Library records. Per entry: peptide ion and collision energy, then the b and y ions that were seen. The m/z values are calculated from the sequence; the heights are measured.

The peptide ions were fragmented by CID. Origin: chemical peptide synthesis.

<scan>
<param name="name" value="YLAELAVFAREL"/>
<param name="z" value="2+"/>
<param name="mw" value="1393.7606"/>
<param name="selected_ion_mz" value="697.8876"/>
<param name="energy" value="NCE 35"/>
<mz>261.145 277.155 348.192 417.246 477.234 488.283 524.295 559.814 567.819 590.318 616.356 632.340 635.351 661.356 734.420 760.424 805.457 907.492 918.541 978.529 1047.583 1118.620 1134.631 1263.673</mz>
<intensity>0.04 0.04 0.03 0.19 0.06 0.24 0.01 0.03 0.34 0.12 0.05 1.00 0.43 0.24 0.27 0.25 0.27 0.14 0.11 0.14 0.05 0.11 0.25 0.07</intensity>
<ann>"y2" "b2" "b3" "y3" "b4" "y4" "y9++" "y10++" "b10++" "b5" "y11++" "b11++" "y5" "b6" "y6" "b7" "y7" "b8" "y8" "b9" "y9" "y10" "b10" "b11"</ann>
</scan>

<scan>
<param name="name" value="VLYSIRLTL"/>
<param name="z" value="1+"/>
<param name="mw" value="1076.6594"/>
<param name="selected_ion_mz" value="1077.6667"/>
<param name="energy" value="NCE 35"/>
<mz>346.234 376.223 463.255 502.335 576.339 615.419 702.451 732.440 845.524 865.514 946.572 978.598</mz>
<intensity>0.10 0.03 0.08 0.07 0.05 0.08 0.12 1.00 0.19 0.10 0.36 0.02</intensity>
<ann>"y3" "b3" "b4" "y4" "b5" "y5" "y6" "b6" "b7" "y7" "b8" "y8"</ann>
</scan>

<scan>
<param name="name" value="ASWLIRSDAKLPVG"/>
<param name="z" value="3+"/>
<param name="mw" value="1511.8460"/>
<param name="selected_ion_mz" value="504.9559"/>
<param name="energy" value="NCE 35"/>
<mz>159.076 272.160 345.156 350.205 364.216 385.245 407.732 458.240 465.246 471.772 513.340 528.314 571.324 584.377 621.354 669.880 677.896 699.404 719.414 721.412 727.425 786.436</mz>
<intensity>0.13 0.03 0.11 0.05 0.11 0.02 0.03 0.19 0.13 0.41 0.02 0.75 0.05 0.90 0.08 0.11 1.00 0.03 0.35 0.21 0.05 0.11</intensity>
<ann>"b2" "y3" "b3" "y7++" "b6++" "y4" "b7++" "b4" "b8++" "y9++" "y5" "y10++" "b5" "y6" "b11++" "b12++" "y12++" "y7" "b13++" "y13++" "b6" "y8"</ann>
</scan>

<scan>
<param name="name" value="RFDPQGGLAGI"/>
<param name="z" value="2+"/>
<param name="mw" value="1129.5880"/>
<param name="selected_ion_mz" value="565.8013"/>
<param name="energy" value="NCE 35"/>
<mz>189.123 260.160 304.177 373.245 379.683 419.204 430.266 436.225 471.743 487.287 500.254 516.257 615.346 644.315 701.337 712.399 758.358 827.426 871.442 942.479 999.501</mz>
<intensity>0.07 0.07 0.01 0.03 0.01 0.10 0.03 0.12 0.30 0.08 1.00 0.04 0.02 0.08 0.05 0.08 0.06 0.01 0.26 0.20 0.12</intensity>
<ann>"y2" "y3" "b2" "y4" "b7++" "b3" "y5" "b8++" "b9++" "y6" "b10++" "b4" "y7" "b5" "b6" "y8" "b7" "y9" "b8" "b9" "b10"</ann>
</scan>

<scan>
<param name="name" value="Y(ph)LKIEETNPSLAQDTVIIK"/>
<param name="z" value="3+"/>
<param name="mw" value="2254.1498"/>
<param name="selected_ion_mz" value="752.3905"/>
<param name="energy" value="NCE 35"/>
<mz>243.112 260.197 287.202 299.654 344.716 357.121 364.175 373.281 408.745 428.696 444.263 472.349 479.220 485.216 500.806 536.242 544.322 573.397 584.768 592.848 598.300 628.284 649.869 684.826 688.424 700.393 720.345 727.343 764.914 784.374 816.483 829.436 841.887 856.385 885.978 887.520 892.411 941.945 950.025 957.433 998.487 1000.604 1006.567 1055.029 1071.476 1087.636 1168.529 1184.688 1255.561 1298.731 1368.645 1439.682</mz>
<intensity>0.02 0.10 0.02 0.02 0.02 0.04 0.01 0.13 0.04 0.08 0.12 0.12 0.06 0.06 0.14 0.07 0.05 0.15 0.09 0.97 0.04 0.15 0.17 0.54 0.31 0.41 0.69 0.08 0.16 0.10 0.46 0.10 0.07 0.13 0.04 0.87 0.14 0.32 0.04 0.18 0.43 0.26 0.04 1.00 0.54 0.04 0.01 0.18 0.07 0.03 0.04 0.03</intensity>
<ann>"b3++" "y2" "y5++" "b4++" "y6++" "b2" "b5++" "y3" "y7++" "b6++" "y8++" "y4" "b7++" "b3" "y9++" "b8++" "y10++" "y5" "b9++" "y11++" "b4" "b10++" "y12++" "b11++" "y6" "y13++" "b12++" "b5" "y14++" "b13++" "y7" "y15++" "b14++" "b6" "y16++" "y8" "b15++" "b16++" "y17++" "b7" "b17++" "y9" "y18++" "b18++" "b8" "y10" "b9" "y11" "b10" "y12" "b11" "b12"</ann>
</scan>

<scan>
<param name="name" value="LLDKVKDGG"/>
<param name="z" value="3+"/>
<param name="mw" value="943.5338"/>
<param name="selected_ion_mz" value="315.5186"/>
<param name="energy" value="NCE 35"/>
<mz>227.175 238.129 302.177 342.202 359.690 376.183 406.747 416.232 475.251</mz>
<intensity>0.07 0.04 0.07 0.02 0.59 0.03 0.05 1.00 0.03</intensity>
<ann>"b2" "y5++" "y6++" "b3" "y7++" "y4" "b7++" "y8++" "y5"</ann>
</scan>

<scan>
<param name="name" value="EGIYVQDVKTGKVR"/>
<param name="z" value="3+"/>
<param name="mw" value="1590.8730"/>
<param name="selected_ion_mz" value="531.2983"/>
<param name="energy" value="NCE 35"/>
<mz>344.727 394.261 451.775 459.304 515.804 560.352 565.338 646.870 703.412</mz>
<intensity>0.03 0.16 0.16 0.05 1.00 0.08 0.78 0.46 0.11</intensity>
<ann>"y6++" "y7++" "y8++" "y4" "y9++" "y5" "y10++" "y11++" "y12++"</ann>
</scan>